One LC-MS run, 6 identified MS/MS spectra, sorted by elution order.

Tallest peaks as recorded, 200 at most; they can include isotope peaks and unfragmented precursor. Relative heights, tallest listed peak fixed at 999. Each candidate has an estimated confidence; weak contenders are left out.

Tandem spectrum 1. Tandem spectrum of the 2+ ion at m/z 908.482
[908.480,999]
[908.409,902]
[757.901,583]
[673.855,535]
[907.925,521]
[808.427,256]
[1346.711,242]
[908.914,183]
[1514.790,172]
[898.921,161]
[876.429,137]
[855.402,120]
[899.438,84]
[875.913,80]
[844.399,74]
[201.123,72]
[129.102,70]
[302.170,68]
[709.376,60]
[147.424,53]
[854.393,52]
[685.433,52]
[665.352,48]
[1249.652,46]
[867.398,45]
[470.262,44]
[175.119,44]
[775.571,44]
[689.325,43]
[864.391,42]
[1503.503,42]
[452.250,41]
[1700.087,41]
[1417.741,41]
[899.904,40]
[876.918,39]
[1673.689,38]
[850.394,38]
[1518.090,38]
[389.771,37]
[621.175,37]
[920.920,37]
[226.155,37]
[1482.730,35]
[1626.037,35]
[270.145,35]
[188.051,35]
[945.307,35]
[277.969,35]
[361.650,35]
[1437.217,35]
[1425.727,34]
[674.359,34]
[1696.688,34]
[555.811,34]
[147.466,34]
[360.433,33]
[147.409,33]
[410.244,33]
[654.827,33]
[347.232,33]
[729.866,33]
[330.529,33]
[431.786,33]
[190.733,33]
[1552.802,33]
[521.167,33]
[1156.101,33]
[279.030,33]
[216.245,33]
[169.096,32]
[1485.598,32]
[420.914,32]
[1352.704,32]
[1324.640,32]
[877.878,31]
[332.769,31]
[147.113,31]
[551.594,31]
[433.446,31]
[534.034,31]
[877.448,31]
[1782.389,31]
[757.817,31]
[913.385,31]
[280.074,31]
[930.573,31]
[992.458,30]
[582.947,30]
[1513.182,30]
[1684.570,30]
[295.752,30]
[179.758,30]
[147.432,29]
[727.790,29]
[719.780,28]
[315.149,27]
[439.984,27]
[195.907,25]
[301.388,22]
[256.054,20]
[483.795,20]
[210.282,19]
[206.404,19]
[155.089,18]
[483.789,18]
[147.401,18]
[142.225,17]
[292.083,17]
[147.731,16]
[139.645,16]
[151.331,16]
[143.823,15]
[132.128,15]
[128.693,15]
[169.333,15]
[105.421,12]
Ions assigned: 908.480 parent^2, 757.901 y14^2, 673.855 y12^2, 808.427 y15^2, 1346.711 y12, 1514.790 y14, 201.123 b2, 129.102 y1-H2O, 302.170 b3, 709.376 y13^2, 685.433 y6, 665.352 y12-NH3^2, 1249.652 y11, 470.262 b5, 452.250 b5-H2O, 1417.741 y13, 270.145 internal TPA, 674.359 y12^2+i, 169.096 internal PA, 147.113 y1
First choice: SITPAPGTYNEPRTALK (0.90)
Backbone bonds with an ion: 7 of 16

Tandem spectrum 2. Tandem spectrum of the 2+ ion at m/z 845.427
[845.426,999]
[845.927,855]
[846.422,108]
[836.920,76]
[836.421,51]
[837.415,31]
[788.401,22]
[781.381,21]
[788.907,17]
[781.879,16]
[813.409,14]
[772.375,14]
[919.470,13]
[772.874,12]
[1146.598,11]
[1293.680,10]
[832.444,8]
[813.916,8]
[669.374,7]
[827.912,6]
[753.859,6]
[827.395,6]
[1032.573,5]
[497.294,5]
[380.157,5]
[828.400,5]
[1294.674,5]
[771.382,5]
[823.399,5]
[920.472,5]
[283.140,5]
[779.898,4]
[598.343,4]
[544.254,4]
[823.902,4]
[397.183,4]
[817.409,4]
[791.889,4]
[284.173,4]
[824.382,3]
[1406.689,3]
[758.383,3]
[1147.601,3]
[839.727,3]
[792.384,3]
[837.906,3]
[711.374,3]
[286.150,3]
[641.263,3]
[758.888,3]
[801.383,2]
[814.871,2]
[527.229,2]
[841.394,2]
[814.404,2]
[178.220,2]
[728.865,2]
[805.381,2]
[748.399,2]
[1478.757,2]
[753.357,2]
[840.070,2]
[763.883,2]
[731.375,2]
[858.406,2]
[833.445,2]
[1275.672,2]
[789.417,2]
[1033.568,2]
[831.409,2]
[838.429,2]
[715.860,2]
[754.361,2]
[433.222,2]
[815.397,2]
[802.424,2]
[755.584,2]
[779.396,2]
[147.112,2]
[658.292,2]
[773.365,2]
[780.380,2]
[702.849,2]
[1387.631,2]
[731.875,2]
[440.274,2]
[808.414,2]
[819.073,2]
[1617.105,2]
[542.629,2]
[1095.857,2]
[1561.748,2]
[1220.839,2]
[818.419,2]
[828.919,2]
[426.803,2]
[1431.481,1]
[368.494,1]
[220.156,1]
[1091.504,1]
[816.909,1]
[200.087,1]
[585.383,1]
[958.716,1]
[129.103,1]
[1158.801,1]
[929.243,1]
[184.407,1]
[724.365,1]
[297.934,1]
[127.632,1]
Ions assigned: 845.426 parent^2, 845.927 parent^2+i, 846.422 parent^2+2i, 836.920 parent-NH3^2, 836.421 parent-H2O^2, 837.415 parent-NH3^2+i, 788.401 y14^2, 788.907 y14^2+i, 772.375 b15^2, 919.470 y8, 772.874 b15^2+i, 1146.598 y10, 1293.680 y11, 832.444 y7, 669.374 y6, 1032.573 y9, 497.294 y4, 380.157 b5-NH3, 1294.674 y11+i, 771.382 b8, 920.472 y8+i, 283.140 internal PGQ, 779.898 y14-NH3^2, 598.343 y5, 544.254 b6, 397.183 b5, 284.173 y2, 1406.689 b14, 1147.601 y10+i, 711.374 y12^2, 641.263 b7-NH3, 527.229 b6-NH3, 841.394 b9-NH3, 1478.757 y13, 753.357 b8-H2O, 731.375 y13-NH3^2, 858.406 b9, 833.445 y7+i, 1275.672 y11-H2O, 1033.568 y9+i, 754.361 b8-H2O+i, 779.396 y14-H2O^2, 147.112 y1, 658.292 b7, 702.849 y12-NH3^2, 731.875 y13-NH3^2+i, 440.274 y3, 808.414 y15-NH3^2, 816.909 y15^2, 129.103 y1-H2O
First choice: GGPGQFNLSYATGRHK (0.99)
Backbone bonds with an ion: 15 of 15

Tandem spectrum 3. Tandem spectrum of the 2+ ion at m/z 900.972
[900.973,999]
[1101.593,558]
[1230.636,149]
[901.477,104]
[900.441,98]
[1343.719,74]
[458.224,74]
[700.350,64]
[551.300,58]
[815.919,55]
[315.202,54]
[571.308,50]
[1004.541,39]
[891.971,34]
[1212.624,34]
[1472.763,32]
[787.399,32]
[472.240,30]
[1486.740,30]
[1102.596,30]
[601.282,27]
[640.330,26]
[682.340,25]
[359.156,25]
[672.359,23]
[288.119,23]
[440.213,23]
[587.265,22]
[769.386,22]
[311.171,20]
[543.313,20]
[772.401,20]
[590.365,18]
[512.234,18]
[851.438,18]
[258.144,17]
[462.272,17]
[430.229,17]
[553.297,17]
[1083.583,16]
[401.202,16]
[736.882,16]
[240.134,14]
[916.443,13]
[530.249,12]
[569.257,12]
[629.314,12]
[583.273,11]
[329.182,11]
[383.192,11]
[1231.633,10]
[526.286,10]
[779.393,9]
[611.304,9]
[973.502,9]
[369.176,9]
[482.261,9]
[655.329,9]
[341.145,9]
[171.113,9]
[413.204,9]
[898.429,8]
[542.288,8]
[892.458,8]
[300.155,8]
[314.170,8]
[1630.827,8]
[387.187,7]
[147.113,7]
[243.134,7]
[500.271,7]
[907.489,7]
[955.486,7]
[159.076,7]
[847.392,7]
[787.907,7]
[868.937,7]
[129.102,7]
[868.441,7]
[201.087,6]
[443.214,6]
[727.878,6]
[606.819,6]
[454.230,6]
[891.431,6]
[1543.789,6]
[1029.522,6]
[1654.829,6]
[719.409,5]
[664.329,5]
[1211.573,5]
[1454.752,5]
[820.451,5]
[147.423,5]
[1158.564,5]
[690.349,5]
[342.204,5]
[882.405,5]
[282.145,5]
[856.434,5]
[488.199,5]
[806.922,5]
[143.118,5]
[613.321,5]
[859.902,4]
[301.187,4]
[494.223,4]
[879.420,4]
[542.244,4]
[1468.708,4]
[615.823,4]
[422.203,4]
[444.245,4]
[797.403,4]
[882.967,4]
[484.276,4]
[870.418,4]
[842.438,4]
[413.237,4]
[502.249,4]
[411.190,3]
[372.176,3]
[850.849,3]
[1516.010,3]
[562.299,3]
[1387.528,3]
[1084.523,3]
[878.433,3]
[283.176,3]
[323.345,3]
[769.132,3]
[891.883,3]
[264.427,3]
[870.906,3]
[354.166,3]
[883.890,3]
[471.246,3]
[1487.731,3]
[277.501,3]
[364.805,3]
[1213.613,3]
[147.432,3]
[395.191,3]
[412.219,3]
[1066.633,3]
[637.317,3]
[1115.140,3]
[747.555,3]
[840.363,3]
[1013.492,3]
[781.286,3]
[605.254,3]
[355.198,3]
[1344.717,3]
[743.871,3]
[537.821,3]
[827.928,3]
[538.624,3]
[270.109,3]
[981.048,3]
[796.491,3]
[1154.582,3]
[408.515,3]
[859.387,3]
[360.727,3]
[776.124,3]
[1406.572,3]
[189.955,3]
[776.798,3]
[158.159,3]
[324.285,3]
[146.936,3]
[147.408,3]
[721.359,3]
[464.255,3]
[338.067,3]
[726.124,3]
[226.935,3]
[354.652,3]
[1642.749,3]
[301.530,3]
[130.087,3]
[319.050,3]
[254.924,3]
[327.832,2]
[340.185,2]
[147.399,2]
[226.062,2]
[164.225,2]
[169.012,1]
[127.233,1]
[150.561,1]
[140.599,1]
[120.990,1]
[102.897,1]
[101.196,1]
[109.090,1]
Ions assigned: 900.973 parent^2, 1101.593 y10, 1230.636 y11, 901.477 parent^2+i, 1343.719 y12, 458.224 b5, 700.350 b7, 551.300 y10^2, 815.919 y15^2, 315.202 y3, 571.308 b6, 1004.541 y9, 891.971 parent-H2O^2, 1212.624 y11-H2O, 1472.763 y13, 1486.740 b14, 1102.596 y10+i, 640.330 internal PPSTEK, 682.340 b7-H2O, 359.156 internal ASAE, 672.359 y12^2, 288.119 internal SAE, 440.213 b5-H2O, 311.171 b4-H2O, 543.313 a6, 772.401 y14^2, 590.365 y5, 512.234 internal PPSTE, 851.438 y16^2, 258.144 b3, 462.272 y4, 430.229 a5, 553.297 b6-H2O, 1083.583 y10-H2O, 401.202 internal SAEI, 736.882 y13^2, 240.134 b3-H2O, 329.182 b4, 383.192 internal PPST, 1231.633 y11+i, 779.393 b8-H2O, 171.113 b2, 892.458 parent-NH3^2, 314.170 internal AEI, 1630.827 y15, 147.113 y1, 243.134 internal EI, 907.489 y8, 159.076 internal AS, 129.102 y1-H2O, 201.087 internal AE, 443.214 internal AEIE, 727.878 y13-H2O^2, 606.819 y11-H2O^2, 1543.789 y14, 1654.829 b16, 719.409 y6, 1211.573 b12, 1454.752 y13-H2O, 820.451 y7, 690.349 internal PSTEKF, 282.145 internal PPS, 143.118 a2, 301.187 a4, 615.823 y11^2, 797.403 b8, 842.438 y16-H2O^2, 411.190 internal EPPS, 372.176 internal EIE, 354.166 internal EIE-H2O, 1487.731 b14+i, 1213.613 y11-NH3, 1344.717 y12+i, 743.871 b14^2, 270.109 internal SAE-H2O, 130.087 y1-NH3, 340.185 internal IEP
First choice: VASAEIEPPSTEKFPAK (0.99)
Backbone bonds with an ion: 15 of 16

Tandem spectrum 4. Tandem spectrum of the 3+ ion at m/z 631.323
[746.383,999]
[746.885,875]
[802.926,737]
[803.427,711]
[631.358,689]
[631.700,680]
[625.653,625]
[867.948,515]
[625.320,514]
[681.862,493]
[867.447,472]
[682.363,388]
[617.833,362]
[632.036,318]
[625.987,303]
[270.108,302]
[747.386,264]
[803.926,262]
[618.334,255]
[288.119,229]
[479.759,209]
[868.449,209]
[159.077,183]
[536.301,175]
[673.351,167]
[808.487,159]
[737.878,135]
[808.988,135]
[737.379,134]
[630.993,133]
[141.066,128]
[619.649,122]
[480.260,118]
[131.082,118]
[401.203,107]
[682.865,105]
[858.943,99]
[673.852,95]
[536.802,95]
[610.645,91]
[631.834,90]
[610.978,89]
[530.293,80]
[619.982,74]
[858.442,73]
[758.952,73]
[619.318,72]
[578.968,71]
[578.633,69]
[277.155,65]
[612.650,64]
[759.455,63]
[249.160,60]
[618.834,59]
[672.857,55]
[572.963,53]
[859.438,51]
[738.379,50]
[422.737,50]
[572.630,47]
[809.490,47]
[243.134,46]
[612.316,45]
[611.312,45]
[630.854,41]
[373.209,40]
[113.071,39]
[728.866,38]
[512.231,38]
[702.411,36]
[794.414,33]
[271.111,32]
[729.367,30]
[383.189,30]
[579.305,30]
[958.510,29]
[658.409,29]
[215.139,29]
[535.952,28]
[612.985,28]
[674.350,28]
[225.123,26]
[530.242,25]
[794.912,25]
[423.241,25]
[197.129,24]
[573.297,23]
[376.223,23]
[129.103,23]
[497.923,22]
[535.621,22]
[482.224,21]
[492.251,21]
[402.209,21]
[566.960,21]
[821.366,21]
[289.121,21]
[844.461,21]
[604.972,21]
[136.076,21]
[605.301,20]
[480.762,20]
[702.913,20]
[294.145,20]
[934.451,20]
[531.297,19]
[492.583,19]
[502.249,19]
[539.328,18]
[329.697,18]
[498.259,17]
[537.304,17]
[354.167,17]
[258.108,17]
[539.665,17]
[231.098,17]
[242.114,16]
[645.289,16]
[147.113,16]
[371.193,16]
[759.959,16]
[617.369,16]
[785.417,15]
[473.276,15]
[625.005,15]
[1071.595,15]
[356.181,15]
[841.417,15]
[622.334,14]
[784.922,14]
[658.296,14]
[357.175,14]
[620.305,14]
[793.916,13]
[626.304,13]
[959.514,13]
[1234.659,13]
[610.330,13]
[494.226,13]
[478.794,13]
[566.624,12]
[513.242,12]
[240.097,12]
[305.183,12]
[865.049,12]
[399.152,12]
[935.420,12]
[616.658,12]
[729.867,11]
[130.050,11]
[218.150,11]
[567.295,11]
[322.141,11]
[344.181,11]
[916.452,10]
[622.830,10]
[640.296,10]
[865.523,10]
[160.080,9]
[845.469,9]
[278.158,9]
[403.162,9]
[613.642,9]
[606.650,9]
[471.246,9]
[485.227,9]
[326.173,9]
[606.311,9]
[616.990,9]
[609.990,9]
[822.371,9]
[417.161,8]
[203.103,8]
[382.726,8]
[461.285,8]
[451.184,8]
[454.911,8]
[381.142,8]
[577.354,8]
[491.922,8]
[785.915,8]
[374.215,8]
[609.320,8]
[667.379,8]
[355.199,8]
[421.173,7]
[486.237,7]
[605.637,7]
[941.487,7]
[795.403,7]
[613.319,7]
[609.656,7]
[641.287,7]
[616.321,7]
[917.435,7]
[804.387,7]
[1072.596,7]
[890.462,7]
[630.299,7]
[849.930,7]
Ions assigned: 746.383 y13^2, 746.885 y13^2+i, 802.926 y14^2, 803.427 y14^2+i, 625.653 parent-H2O^3+i, 867.948 y15^2+i, 625.320 parent-H2O^3, 681.862 y12^2, 867.447 y15^2, 682.363 y12^2+i, 617.833 y11^2, 625.987 parent-H2O^3+2i, 270.108 b3-H2O, 747.386 y13^2+2i, 803.926 y14^2+2i, 618.334 y11^2+i, 288.119 b3, 479.759 y9^2, 868.449 y15^2+2i, 159.077 b2, 536.301 y10^2, 673.351 y12-NH3^2, 737.878 y13-H2O^2+i, 737.379 y13-H2O^2, 141.066 b2-H2O, 480.260 y9^2+i, 131.082 a2, 401.203 b4, 682.865 y12^2+2i, 858.943 y15-H2O^2+i, 673.852 y12-NH3^2+i, 536.802 y10^2+i, 530.293 y6, 858.442 y15-H2O^2, 578.968 y15^3+i, 578.633 y15^3, 277.155 internal YL, 612.650 y16^3+i, 249.160 internal YL-CO, 618.834 y11^2+2i, 672.857 y12-H2O^2, 859.438 y15-H2O^2+2i, 738.379 y13-H2O^2+2i, 422.737 y8^2, 243.134 internal EL, 612.316 y16^3, 373.209 a4, 512.231 b5-H2O, 794.414 y14-NH3^2, 271.111 b3-H2O+i, 383.189 b4-H2O, 579.305 y15^3+2i, 958.510 y9, 215.139 internal EL-CO, 535.952 y14^3+i, 612.985 y16^3+2i, 674.350 y12-NH3^2+2i, 225.123 internal EL-H2O, 530.242 b5, 794.912 y14-NH3^2+i, 423.241 y8^2+i, 376.223 y4, 129.103 y1-H2O, 535.621 y14^3, 402.209 b4+i, 821.366 b7, 289.121 b3+i, 844.461 y8, 136.076 imm. Y, 480.762 y9^2+2i, 934.451 b8, 531.297 y6+i, 502.249 a5, 329.697 y7^2, 537.304 y10^2+2i, 258.108 internal EQ, 231.098 internal TE, 147.113 y1, 371.193 internal LEQ, 473.276 y5, 1071.595 y10, 793.916 y14-H2O^2, 959.514 y9+i, 1234.659 y11, 240.097 internal EQ-H2O, 305.183 y3, 218.150 y2, 344.181 internal TEL, 640.296 b6-H2O, 160.080 b2+i, 845.469 y8+i, 278.158 internal YL+i, 403.162 internal EQY-H2O, 471.246 y9-NH3^2, 326.173 internal TEL-H2O, 822.371 b7+i, 203.103 internal TE-CO, 374.215 a4+i, 609.320 y11-NH3^2, 421.173 internal EQY, 941.487 y9-NH3, 613.319 y16^3+3i, 1072.596 y10+i
First choice: GTELEQYLNWKGPASAK (0.99)
Backbone bonds with an ion: 16 of 16

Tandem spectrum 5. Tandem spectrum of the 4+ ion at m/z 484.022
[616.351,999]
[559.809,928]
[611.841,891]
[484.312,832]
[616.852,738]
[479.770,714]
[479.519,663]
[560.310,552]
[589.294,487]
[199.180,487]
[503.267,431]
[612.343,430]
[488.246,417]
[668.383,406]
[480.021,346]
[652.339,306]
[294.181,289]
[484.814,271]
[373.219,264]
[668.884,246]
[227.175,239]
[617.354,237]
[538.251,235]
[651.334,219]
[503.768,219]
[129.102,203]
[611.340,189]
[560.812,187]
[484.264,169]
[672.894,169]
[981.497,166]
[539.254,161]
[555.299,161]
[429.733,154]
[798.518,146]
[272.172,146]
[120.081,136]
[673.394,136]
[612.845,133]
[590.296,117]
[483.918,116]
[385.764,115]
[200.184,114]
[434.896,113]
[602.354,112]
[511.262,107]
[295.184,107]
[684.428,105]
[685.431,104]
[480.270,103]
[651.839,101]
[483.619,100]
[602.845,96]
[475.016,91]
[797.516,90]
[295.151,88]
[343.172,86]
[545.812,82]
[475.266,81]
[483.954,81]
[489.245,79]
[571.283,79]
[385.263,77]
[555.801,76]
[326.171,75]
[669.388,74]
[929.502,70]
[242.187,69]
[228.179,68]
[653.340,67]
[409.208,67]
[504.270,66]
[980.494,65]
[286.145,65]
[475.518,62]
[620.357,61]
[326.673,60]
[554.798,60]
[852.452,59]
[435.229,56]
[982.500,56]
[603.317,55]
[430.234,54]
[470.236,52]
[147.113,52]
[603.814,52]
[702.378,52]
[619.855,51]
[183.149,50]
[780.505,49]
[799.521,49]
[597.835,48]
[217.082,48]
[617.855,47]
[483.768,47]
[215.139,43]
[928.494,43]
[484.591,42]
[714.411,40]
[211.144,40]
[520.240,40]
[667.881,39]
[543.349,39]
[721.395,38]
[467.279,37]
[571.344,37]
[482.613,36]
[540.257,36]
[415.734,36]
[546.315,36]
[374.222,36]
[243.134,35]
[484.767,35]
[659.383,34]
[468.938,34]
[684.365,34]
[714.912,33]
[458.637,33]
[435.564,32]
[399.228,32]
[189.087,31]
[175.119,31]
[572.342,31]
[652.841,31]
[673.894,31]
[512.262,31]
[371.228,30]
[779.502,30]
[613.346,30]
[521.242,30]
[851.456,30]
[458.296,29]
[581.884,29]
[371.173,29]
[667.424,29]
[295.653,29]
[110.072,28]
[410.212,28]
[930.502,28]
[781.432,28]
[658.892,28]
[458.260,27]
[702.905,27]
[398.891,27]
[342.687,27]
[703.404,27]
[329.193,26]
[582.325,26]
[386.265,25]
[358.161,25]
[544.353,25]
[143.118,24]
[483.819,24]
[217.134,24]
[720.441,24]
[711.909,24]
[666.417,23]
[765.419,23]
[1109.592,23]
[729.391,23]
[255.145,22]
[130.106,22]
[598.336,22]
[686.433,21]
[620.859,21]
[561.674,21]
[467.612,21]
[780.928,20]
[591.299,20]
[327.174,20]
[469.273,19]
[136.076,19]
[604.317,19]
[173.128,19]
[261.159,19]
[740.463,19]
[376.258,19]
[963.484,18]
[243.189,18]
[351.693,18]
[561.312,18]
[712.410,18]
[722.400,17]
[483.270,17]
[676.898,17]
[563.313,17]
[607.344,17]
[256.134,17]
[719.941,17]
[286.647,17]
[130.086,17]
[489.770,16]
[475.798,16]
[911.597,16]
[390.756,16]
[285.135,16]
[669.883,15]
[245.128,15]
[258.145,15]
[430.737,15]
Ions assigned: 616.351 b11^2, 559.809 b10^2, 616.852 b11^2+i, 479.770 parent-NH3^4, 479.519 parent-H2O^4, 560.310 b10^2+i, 589.294 y5, 199.180 internal LL-CO, 503.267 b9^2, 488.246 y4, 480.021 parent-NH3^4+i, 373.219 y3, 227.175 internal LL, 617.354 b11^2+2i, 503.768 b9^2+i, 560.812 b10^2+2i, 672.894 b12^2, 429.733 b8^2, 272.172 y2, 120.081 imm. F, 673.394 b12^2+i, 590.296 y5+i, 200.184 internal LL-CO+i, 511.262 b5, 480.270 parent-NH3^4+2i, 295.151 y5^2, 343.172 b3, 489.245 y4+i, 571.283 y5-H2O, 228.179 internal LL+i, 504.270 b9^2+2i, 286.145 y5-H2O^2, 430.234 b8^2+i, 470.236 y4-H2O, 702.378 y6, 183.149 internal PL-CO, 597.835 y10-H2O^2, 217.082 internal TD, 617.855 b11^2+3i, 215.139 internal LT, 714.411 b13-H2O^2, 211.144 internal PL, 721.395 b7, 374.222 y3+i, 684.365 y6-H2O, 714.912 b13-H2O^2+i, 399.228 y7-H2O^2, 189.087 internal TD-CO, 175.119 y1, 673.894 b12^2+2i, 512.262 b5+i, 295.653 y5^2+i, 110.072 imm. H, 781.432 b14^2+i, 702.905 y12-H2O^2, 342.687 y6-H2O^2, 703.404 y12-H2O^2+i, 711.909 y12^2, 255.145 y2-NH3, 598.336 y10-H2O^2+i, 780.928 b14^2, 591.299 y5+2i, 261.159 internal FL, 351.693 y6^2, 561.312 b10^2+3i, 712.410 y12^2+i, 722.400 b7+i, 483.270 a5, 607.344 b11-H2O^2, 256.134 b5^2, 286.647 y5-H2O^2+i, 285.135 internal HF, 430.737 b8^2+2i
First choice: REGPAPLHFLLLTDTPR (0.99)
Backbone bonds with an ion: 12 of 16

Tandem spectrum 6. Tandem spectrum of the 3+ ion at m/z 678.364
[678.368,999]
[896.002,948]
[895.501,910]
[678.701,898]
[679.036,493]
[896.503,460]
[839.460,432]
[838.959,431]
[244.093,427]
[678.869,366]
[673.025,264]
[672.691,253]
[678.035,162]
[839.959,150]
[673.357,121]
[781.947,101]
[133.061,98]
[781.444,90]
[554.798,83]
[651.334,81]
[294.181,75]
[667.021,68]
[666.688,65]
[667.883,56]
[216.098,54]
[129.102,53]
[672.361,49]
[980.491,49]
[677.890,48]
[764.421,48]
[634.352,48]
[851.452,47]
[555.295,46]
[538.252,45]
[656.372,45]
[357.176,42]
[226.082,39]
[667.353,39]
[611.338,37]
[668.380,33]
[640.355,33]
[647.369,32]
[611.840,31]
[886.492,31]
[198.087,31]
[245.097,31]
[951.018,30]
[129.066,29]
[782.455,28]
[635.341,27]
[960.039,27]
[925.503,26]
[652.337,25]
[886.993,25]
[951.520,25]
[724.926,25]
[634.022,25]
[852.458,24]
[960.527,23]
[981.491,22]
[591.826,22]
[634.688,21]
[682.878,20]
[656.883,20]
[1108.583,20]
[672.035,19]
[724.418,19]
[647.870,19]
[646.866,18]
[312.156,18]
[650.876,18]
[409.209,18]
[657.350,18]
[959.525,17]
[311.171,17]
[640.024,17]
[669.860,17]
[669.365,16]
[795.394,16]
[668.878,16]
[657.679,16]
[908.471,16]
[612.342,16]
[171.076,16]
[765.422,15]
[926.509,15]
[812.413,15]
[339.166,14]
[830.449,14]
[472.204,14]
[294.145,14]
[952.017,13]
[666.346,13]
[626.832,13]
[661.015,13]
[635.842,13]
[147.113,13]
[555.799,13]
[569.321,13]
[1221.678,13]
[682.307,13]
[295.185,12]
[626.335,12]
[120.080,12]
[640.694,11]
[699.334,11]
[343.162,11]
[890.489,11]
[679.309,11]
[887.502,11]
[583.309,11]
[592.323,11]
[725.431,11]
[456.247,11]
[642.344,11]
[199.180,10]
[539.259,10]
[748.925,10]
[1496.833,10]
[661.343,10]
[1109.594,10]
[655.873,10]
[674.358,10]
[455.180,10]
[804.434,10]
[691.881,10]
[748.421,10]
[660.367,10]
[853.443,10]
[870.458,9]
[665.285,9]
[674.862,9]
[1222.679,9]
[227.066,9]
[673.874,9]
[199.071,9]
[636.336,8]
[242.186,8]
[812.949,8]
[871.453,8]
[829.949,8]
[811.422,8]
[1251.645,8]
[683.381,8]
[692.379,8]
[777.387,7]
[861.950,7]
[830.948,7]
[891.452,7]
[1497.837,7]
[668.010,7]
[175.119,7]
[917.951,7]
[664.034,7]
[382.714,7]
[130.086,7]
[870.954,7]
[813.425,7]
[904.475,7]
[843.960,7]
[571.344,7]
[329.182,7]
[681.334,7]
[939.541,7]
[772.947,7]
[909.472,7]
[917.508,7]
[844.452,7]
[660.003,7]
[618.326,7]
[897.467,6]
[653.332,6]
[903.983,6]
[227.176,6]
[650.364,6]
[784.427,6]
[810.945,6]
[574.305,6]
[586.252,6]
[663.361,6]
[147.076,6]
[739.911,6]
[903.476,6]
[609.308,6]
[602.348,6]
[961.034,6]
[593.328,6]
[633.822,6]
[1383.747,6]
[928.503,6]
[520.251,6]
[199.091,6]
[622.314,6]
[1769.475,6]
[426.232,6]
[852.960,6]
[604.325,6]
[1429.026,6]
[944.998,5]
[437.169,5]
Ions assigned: 678.368 parent^3, 896.002 y15^2+i, 895.501 y15^2, 678.701 parent^3+i, 679.036 parent^3+2i, 896.503 y15^2+2i, 839.460 y14^2+i, 838.959 y14^2, 244.093 b2, 673.025 parent-NH3^3+i, 672.691 parent-NH3^3, 839.959 y14^2+2i, 673.357 parent-NH3^3+2i, 781.947 y13^2+i, 781.444 y13^2, 554.798 y9^2, 651.334 y5, 294.181 y2, 667.883 y11^2, 216.098 a2, 129.102 y1-H2O, 672.361 parent-H2O^3, 980.491 y8, 764.421 y6, 851.452 y7, 555.295 y9^2+i, 538.252 y4, 357.176 b3, 226.082 b2-H2O, 611.338 y10^2, 668.380 y11^2+i, 640.355 y16^3+i, 611.840 y10^2+i, 886.492 y15-H2O^2, 245.097 b2+i, 951.018 y16-NH3^2, 782.455 y13^2+2i, 635.341 b11^2, 925.503 b8, 652.337 y5+i, 886.993 y15-H2O^2+i, 951.520 y16-NH3^2+i, 724.926 y12^2+i, 852.458 y7+i, 981.491 y8+i, 591.826 b10^2, 682.878 b12-H2O^2, 1108.583 y9, 724.418 y12^2, 409.209 y3, 959.525 y16^2, 640.024 y16^3, 795.394 b7-NH3, 668.878 y11^2+2i, 908.471 b8-NH3, 612.342 y10^2+2i, 765.422 y6+i, 926.509 b8+i, 812.413 b7, 339.166 b3-H2O, 830.449 y14-NH3^2, 472.204 b4, 952.017 y16-NH3^2+2i, 626.832 b11-NH3^2, 635.842 b11^2+i, 147.113 y1, 555.799 y9^2+2i, 1221.678 y10, 682.307 b6-NH3, 295.185 y2+i, 626.335 b11-H2O^2, 120.080 imm. F, 640.694 y16^3+2i, 699.334 b6, 343.162 internal LDN, 887.502 y15-H2O^2+2i, 583.309 b10-NH3^2, 592.323 b10^2+i, 725.431 y12^2+2i, 456.247 internal LDNL, 199.180 internal LL-CO, 539.259 y4+i, 748.925 b13^2+i, 1109.594 y9+i, 455.180 b4-NH3, 804.434 b14-NH3^2, 691.881 b12^2, 748.421 b13^2, 870.458 b15^2, 1222.679 y10+i, 227.066 b2-NH3, 242.186 internal LK, 812.949 b14^2, 871.453 b15^2+2i, 829.949 y14-H2O^2, 1251.645 b11-H2O, 683.381 b12-H2O^2+i, 692.379 b12^2+i, 861.950 b15-NH3^2, 830.948 y14-NH3^2+i, 382.714 y6^2, 130.086 y1-NH3, 870.954 b15^2+i, 329.182 a3, 909.472 b8-NH3+i, 227.176 internal LL, 586.252 b5, 739.911 b13-NH3^2, 426.232 y7^2
First choice: DQLDNLLLKESLLEDFK (0.99)
Backbone bonds with an ion: 16 of 16

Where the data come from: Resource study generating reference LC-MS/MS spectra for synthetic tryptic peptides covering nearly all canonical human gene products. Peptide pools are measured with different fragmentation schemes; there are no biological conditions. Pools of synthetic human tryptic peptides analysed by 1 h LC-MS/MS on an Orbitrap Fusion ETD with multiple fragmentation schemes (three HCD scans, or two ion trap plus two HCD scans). Sample conditions: run type: standard. Precursor fragmentation: HCD. No biological sample was used; the peptides were synthesised.